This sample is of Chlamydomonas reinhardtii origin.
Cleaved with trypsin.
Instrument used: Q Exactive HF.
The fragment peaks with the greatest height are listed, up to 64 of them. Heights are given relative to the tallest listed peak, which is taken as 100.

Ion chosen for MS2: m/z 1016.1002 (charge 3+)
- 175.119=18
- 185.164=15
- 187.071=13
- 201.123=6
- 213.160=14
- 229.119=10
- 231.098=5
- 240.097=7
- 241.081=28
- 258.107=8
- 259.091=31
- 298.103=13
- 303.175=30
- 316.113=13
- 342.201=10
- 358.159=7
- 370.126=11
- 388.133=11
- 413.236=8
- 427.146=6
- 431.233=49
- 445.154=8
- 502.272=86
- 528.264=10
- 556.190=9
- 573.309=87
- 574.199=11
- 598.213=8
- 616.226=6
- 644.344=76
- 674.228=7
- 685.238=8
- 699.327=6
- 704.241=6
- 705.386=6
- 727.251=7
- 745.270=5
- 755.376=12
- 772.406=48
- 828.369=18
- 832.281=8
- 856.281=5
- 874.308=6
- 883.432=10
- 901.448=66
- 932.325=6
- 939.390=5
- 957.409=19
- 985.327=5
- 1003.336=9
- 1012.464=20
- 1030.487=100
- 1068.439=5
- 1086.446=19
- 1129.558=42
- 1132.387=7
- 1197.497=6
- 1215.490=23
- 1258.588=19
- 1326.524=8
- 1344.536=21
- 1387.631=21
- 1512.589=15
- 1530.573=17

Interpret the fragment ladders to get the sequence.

The precursor has m/z 1016.1002 and charge 3+, which gives a neutral mass of 3045.279 Da.

y ladder, starting at 19.018 for water plus a proton, read from the C-terminus:
y1 175.119: +156.101 = R
y2 303.175: +128.056 = Q
y3 431.233: +128.058 = Q
y4 502.272: +71.039 = A
y5 573.309: +71.037 = A
y6 644.344: +71.035 = A
y7 772.406: +128.062 = Q
y8 901.448: +129.042 = E
y9 1030.487: +129.039 = E
y10 1129.558: +99.071 = V
y11 1258.588: +129.030 = E
y12 1387.631: +129.043 = E
Whole peptide (MH+) minus the last y ion: 1658.66 = a stretch of undetermined residues

From a start of one proton (1.007), the b ions read from the N-terminal end:
b2 213.160: +212.153 = possibly L/I + V (order not shown)
b3 342.201: +129.041 = E
b4 413.236: +71.035 = A
b5 528.264: +115.028 = D
b? 699.327: +171.063 = possibly G + N (order not shown)
b? 828.369: +129.042 = E
b? 957.409: +129.040 = E
b? 1086.446: +129.037 = E
b? 1215.490: +129.044 = E
b? 1344.536: +129.046 = E

Across the two ladders, b 1344.536 to the complement of y 1387.631: 315.13 = possibly E + W (order not shown)

These singly charged ions give only part of the sequence: {212.153}EAD{171.063}EEEEE{315.13}EEVEEQAAAQQR.

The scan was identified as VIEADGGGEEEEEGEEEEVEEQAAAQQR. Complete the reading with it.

VI weighs 212.152, for the gap of 212.153.
GGG weighs 171.064, for the gap of 171.063.
GEE weighs 315.107, for the gap of 315.13.
The whole peptide comes to 3045.281 Da, against 3045.279 measured.

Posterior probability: 99%
Marked peaks:
m/z 175.119: y1
m/z 185.164: a2
m/z 187.071: int AD
m/z 201.123: int EV-CO
m/z 213.160: b2
m/z 229.119: int EV
m/z 231.098: int EE-CO
m/z 240.097: int EQ-H2O
m/z 241.081: int EE-H2O
m/z 258.107: int EQ
m/z 259.091: int EE
m/z 298.103: int EAD-H2O
m/z 303.175: y2
m/z 316.113: int EAD
m/z 342.201: b3
m/z 358.159: int EEV
m/z 388.133: int EEE
m/z 413.236: b4
m/z 431.233: y3
m/z 445.154: int GEEE
m/z 502.272: y4
m/z 528.264: b5
m/z 573.309: y5
m/z 644.344: y6
m/z 699.327: b8
m/z 755.376: y7-NH3
m/z 772.406: y7
m/z 828.369: b9
m/z 883.432: y8-H2O
m/z 901.448: y8
m/z 939.390: b10-H2O
m/z 957.409: b10
m/z 1012.464: y9-H2O
m/z 1030.487: y9
m/z 1068.439: b11-H2O
m/z 1086.446: b11
m/z 1129.558: y10
m/z 1197.497: b12-H2O
m/z 1215.490: b12
m/z 1258.588: y11
m/z 1326.524: b13-H2O
m/z 1344.536: b13
m/z 1387.631: y12
m/z 1512.589: b15-H2O